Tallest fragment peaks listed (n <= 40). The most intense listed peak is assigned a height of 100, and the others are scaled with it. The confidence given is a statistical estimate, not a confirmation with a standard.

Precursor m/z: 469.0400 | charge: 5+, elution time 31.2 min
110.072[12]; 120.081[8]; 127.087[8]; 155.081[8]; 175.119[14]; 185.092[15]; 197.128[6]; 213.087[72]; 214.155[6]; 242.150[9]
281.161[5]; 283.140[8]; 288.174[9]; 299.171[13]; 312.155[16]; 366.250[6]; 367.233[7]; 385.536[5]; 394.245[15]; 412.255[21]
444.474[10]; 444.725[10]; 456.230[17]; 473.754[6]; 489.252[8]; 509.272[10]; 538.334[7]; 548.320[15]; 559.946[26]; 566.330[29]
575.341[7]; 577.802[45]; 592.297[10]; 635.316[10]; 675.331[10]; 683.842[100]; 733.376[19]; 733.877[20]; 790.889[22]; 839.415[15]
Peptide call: QLGLPGPPDVPDHAAYHPFRR with an M+1 precursor
Assignment confidence: probable
Other contenders: -
PTMs: none
Elemental formula: C107H158N32O28
Theoretical neutral mass: 2339.1923 Da
Intensity explained: 94%
Bonds covered: 15 of 20
From protein: Inter-alpha-trypsin inhibitor heavy chain H4 (ITIH4, Q14624)
Residues: 669-689
Taxon: Homo sapiens
Residues whose order the peaks leave open: Q1-L2, P5-G6, Y16-H17, P18-R20
Ions assigned:
110.072[12] [imm. H]; 120.081[8] [imm. F]; 127.087[8] [int PG-CO]; 155.081[8] [int PG]; 175.119[14] [y1]; 185.092[15] [int PD-CO]; 197.128[6] [int VP]; 213.087[72] [int PD]; 214.155[6] [a2]; 242.150[9] [b2]
281.161[5] [b3-H2O]; 283.140[8] [?]; 288.174[9] [y4²⁺]; 299.171[13] [b3]; 312.155[16] [int PDV]; 366.250[6] [?]; 367.233[7] [?]; 385.536[5] [y9³⁺]; 394.245[15] [b4-H2O]; 412.255[21] [b4]
444.474[10] [?]; 444.725[10] [?]; 456.230[17] [y11³⁺]; 473.754[6] [y7²⁺]; 489.252[8] [y12³⁺]; 509.272[10] [y8²⁺]; 538.334[7] [a6]; 548.320[15] [b6-H2O]; 559.946[26] [y14³⁺]; 566.330[29] [b6]
575.341[7] [y4]; 577.802[45] [y9²⁺]; 592.297[10] [y15³⁺]; 635.316[10] [y10²⁺]; 675.331[10] [y11-NH3²⁺]; 683.842[100] [y11²⁺]; 733.376[19] [b15²⁺]; 733.877[20] [b15²⁺ 13C]; 790.889[22] [y13²⁺]; 839.415[15] [y14²⁺]

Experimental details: Sample: Homo sapiens. Protease for the digest: trypsin. Fragmentation = HCD.